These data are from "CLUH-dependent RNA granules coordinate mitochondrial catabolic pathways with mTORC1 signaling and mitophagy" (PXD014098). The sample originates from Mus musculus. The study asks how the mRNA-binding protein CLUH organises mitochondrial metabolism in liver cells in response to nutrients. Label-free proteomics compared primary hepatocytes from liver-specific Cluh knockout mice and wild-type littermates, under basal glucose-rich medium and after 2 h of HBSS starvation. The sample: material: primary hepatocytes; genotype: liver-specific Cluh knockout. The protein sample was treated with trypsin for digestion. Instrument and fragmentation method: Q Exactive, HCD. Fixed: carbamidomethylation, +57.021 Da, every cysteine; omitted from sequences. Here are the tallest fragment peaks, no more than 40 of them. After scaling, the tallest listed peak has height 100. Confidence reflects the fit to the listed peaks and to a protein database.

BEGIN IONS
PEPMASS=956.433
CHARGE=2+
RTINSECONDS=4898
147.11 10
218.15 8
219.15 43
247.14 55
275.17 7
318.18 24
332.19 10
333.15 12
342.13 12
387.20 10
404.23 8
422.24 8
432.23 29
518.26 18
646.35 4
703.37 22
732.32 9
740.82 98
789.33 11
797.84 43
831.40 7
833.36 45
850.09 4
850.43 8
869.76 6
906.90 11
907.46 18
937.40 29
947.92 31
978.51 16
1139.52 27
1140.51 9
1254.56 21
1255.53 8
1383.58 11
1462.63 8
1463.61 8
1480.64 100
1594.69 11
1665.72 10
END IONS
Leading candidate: no confident match
Observed mass: 1910.851 Da